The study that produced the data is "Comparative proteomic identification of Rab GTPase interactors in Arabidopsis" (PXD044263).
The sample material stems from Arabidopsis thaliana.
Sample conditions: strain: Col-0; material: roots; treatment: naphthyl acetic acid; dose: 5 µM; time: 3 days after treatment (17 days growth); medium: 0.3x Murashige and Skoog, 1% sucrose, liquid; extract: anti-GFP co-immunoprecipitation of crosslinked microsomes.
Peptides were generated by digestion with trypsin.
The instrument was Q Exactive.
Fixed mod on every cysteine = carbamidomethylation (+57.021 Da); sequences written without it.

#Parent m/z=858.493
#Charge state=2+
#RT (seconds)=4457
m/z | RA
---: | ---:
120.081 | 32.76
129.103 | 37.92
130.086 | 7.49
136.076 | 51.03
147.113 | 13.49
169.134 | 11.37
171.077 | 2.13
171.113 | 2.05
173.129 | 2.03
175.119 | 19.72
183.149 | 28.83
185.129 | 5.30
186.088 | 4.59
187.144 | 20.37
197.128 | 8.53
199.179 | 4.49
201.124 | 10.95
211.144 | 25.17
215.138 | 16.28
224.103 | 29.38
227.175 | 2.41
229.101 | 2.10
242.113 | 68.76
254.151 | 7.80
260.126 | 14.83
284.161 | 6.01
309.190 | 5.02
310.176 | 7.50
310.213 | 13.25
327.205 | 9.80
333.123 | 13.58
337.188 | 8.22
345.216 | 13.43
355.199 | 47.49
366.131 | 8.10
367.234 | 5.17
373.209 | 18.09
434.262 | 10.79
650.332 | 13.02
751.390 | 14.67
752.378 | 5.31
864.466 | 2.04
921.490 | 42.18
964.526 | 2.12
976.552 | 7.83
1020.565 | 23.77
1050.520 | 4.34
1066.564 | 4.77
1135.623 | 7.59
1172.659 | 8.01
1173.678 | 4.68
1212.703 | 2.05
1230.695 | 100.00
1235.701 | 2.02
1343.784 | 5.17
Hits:
1) ASTILPLVGLTSESSIK	0.99
Share of listed intensity explained: 68%
Bonds covered: 10 of 16
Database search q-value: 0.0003
Residues whose order the peaks leave open: A1-T3, P6-L7, S12-E13, S14-I16
Interpreted peaks:
- y1-18, 129.103
- y1-17, 130.086
- y1, 147.113
- int GL, 171.113
- int SI-28, 173.129
- int LP-28, 183.149
- int TI-28, 187.144
- int TI-18, 197.128
- int IL-28, 199.179
- int SI, 201.124
- int LP, 211.144
- int TI, 215.138
- int IL, 227.175
- b3-18, 242.113
- b3, 260.126
- int PLV, 310.213
- a4, 345.216
- b4-18, 355.199
- int PLVG, 367.234
- b4, 373.209
- y4, 434.262
- y6, 650.332
- y7, 751.390
- y8, 864.466
- y9, 921.490
- y10, 1020.565
- y12, 1230.695
- y13, 1343.784